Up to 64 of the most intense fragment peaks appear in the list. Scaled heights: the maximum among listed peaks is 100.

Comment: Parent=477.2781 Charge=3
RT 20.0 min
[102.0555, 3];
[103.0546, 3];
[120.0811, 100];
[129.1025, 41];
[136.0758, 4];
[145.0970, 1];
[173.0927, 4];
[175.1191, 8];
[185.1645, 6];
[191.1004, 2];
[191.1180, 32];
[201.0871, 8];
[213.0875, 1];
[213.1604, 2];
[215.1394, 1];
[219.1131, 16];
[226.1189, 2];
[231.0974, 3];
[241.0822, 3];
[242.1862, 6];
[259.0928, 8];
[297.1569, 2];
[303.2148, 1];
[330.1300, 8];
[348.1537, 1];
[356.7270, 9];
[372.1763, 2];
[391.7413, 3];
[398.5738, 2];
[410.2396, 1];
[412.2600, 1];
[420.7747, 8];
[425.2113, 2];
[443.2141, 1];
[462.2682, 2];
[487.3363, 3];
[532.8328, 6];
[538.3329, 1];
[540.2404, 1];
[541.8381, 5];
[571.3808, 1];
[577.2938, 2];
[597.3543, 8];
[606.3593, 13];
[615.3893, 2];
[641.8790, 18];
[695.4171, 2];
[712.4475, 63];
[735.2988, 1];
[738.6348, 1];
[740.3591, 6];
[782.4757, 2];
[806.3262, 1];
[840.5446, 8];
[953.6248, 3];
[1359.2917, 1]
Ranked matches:
#1 FAEELKPQALKR: secure
PTMs: none
Molecular formula: C65H108N18O18
Calculated monoisotopic mass: 1428.8089 Da
Share of listed intensity explained: 81%
Bonds covered: 10 of 11
Observed mass: 1428.812 Da
What each peak is:
- 102.0555: immonium E
- 120.0811: immonium F
- 173.0927: internal-AE-CO
- 175.1191: y1
- 191.1180: a2
- 201.0871: internal-AE
- 219.1131: b2
- 226.1189: internal-PQ
- 231.0974: internal-EE-CO
- 241.0822: internal-EE-H2O
- 242.1862: internal-LK
- 259.0928: internal-EE
- 297.1569: internal-PQA
- 303.2148: y2
- 330.1300: internal-AEE
- 348.1537: b3
- 356.7270: y6++
- 372.1763: internal-EEL
- 410.2396: internal-PQAL
- 412.2600: y7-NH3++
- 420.7747: y7++
- 443.2141: internal-AEEL
- 487.3363: y4
- 532.8328: y9-H2O++
- 538.3329: internal-PQALK
- 541.8381: y9++
- 597.3543: y10-H2O++
- 606.3593: y10++
- 615.3893: y5
- 641.8790: y11++
- 695.4171: y6-NH3
- 712.4475: y6
- 840.5446: y7
- 953.6248: y8

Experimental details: The study's record names Anaerostipes caccae and Pseudoramibacter alactolyticus. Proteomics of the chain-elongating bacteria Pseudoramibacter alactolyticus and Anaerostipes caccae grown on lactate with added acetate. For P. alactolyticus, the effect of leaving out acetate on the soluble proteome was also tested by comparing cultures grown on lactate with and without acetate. Sample details: material: cells; time: mid-exponential phase. Peptides were generated by digestion with trypsin. The measurements used Q Exactive as the mass spectrometer and HCD for fragmentation.